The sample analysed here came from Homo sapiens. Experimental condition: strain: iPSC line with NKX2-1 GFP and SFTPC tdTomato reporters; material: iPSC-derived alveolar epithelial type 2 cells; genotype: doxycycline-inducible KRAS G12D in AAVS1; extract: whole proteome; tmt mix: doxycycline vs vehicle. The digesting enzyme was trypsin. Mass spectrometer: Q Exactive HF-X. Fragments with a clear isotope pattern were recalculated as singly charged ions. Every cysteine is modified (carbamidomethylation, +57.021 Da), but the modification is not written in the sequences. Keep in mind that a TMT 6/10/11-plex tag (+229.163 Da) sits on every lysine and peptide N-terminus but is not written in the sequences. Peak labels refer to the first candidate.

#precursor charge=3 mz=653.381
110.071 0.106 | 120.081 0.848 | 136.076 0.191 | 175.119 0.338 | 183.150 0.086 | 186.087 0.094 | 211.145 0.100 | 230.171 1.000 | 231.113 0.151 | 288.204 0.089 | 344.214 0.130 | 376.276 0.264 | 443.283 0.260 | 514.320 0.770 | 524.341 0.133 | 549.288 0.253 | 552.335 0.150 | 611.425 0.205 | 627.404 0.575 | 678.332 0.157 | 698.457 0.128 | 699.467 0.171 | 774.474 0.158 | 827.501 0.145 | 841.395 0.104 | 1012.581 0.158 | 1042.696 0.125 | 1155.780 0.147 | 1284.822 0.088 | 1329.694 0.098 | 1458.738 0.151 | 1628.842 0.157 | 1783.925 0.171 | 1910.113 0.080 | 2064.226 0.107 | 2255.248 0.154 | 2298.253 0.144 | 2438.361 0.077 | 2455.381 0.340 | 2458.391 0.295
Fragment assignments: y1 +R at 175.119, y2 +L at 288.204, y5 +PII at 611.425, y6 +S at 698.457, y7 +E at 827.501, y9 +GQ at 1012.581, b1 +N at 344.214, b2 +V at 443.283, b3 +A at 514.320, b4 +I at 627.404, b5 +F at 774.474, b11-H2O at 1329.694, internal PI-CO at 183.150, internal GQ at 186.087, internal PI at 211.145, immonium F at 120.081, cleaved tag at 230.171
Peptide: NVAIFTAGQESPIILR
Posterior probability: 0.99
Modified residues: only the fixed ones
Calculated mass: 1957.1200 Da
Matched intensity: 58%
Protein match: E3 ubiquitin-protein ligase UBR5 (UBR5, O95071)
Position in protein: 798-813
Species: Homo sapiens
Precursor neutral mass: 1957.121 Da
Order not fixed by the main ion series: T6-A7, G8-Q9, P12-I14